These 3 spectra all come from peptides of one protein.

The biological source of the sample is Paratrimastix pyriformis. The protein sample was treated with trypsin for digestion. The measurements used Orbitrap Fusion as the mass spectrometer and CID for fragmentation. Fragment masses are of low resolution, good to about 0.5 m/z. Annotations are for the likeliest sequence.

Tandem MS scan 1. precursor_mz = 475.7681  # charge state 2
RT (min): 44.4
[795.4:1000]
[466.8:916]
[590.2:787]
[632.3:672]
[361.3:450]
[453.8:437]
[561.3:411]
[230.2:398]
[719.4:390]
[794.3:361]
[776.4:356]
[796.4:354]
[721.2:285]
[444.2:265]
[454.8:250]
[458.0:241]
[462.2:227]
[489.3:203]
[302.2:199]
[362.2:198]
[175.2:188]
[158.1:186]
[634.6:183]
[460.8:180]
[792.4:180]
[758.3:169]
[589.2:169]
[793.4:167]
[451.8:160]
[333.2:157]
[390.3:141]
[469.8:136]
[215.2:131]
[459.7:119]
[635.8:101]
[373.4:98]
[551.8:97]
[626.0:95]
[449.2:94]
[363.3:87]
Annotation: 175.2 y1 +R, 390.3 y4 +ASG, 489.3 y5 +V, 590.2 y6 +T, 361.3 b1 +(tmt)-M, 462.2 b2 +T, 561.3 b3 +V, 632.3 b4 +A, 719.4 b5 +S, 776.4 b6 +G, 158.1 y1-17, 444.2 b2-18, 758.3 b6-18, 333.2 a1, 466.8 precursor-18^2+
Candidate: (tmt)-MTVASGR - confident, 99%

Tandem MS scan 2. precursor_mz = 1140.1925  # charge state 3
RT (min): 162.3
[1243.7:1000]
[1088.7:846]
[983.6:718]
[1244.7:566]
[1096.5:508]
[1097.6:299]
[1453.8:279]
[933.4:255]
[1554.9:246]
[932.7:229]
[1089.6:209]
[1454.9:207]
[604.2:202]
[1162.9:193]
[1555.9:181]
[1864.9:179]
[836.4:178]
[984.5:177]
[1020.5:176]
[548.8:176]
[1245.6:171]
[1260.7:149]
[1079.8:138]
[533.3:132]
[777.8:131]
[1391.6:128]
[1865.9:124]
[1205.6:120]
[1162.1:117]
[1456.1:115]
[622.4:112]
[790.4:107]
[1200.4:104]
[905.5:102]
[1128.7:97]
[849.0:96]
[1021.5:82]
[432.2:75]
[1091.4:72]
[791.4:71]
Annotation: 533.3 y4, 790.4 y6 +WA, 1020.5 y8 +DD, 1091.4 y9 +A, 1205.6 y10 +N, 1391.6 y12 +GE, 849.0 y15^2+ +SAM(ox), 1864.9 y17 +PA, 1088.7 y20^2+ +PIT, 1162.1 y21^2+ +F, 836.4 b6, 1096.5 b8 +FI, 1243.7 b9 +F, 622.4 b9^2+, 1453.8 b11 +PI, 1554.9 b12 +T, 1200.4 b21^2+, 905.5 y7 or b15^2+, 983.6 b7 or y18^2+, 791.4 y6 iso1, 1021.5 y8 iso1, 1097.6 b8 iso1, 1244.7 b9 iso1, 1454.9 b11 iso1, 1555.9 b12 iso1, 1865.9 y17 iso1
Candidate: (tmt)-AMSDMAFIFPITPASAM(ox)GENADDWATEQR - confident, 99%

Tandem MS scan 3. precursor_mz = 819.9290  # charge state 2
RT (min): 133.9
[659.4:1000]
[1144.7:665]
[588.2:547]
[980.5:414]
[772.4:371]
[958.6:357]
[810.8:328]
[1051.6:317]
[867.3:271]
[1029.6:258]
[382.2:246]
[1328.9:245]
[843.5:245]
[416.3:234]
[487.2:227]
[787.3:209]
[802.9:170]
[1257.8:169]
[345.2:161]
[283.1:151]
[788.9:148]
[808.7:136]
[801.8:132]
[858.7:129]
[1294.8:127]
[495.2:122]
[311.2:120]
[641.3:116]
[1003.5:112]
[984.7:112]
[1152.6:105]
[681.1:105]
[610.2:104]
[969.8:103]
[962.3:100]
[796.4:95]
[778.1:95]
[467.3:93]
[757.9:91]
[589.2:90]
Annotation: 345.2 y3 +GLR, 416.3 y4 +A, 487.2 y5 +A, 588.2 y6 +T, 659.4 y7 +A, 772.4 y8 +I, 843.5 y9 +A, 958.6 y10 +D, 1029.6 y11 +A, 1144.7 y12 +D, 1257.8 y13 +I, 1328.9 y14 +A, 311.2 b2 +FY, 382.2 b3 +A, 495.2 b4 +I, 610.2 b5 +D, 796.4 b7 +AD, 867.3 b8 +A, 980.5 b9 +I, 1051.6 b10 +A, 1152.6 b11 +T, 283.1 a2, 467.3 a4, 810.8 precursor-18^2+, 589.2 y6 iso1
Candidate: FYAIDADAIATAAGLR - confident, 99%

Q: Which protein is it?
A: Pyruvate:ferredoxin oxidoreductase (PAPYR_12211, A0ABQ8U3W5).